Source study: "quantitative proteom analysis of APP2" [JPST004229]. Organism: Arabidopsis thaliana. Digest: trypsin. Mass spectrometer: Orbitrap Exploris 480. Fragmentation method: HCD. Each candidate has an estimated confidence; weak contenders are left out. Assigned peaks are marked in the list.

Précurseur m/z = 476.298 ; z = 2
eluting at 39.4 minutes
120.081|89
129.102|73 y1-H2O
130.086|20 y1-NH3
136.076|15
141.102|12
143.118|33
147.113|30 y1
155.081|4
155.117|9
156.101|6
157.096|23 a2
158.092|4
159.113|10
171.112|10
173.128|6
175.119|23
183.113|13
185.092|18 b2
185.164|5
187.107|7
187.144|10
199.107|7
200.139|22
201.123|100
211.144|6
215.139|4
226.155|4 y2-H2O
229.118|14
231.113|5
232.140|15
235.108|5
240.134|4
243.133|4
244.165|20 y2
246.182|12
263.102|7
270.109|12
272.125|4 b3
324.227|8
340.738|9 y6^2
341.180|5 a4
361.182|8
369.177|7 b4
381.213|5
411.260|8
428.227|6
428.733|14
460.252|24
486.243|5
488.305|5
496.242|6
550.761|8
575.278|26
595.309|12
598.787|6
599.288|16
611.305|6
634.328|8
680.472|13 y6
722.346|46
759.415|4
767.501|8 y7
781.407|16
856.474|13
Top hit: SPSPLLLPK - 0.99
Modified residues: none
Chemical formula: C45H78N10O12
Calculated monoisotopic mass: 950.5801 Da
Bonds covered: 5 of 8
Probable second peptide in the scan: GLSVVDSFK (2+), giving b2 171.112, y3 381.213, y4 496.242, y5 595.309, y7 781.407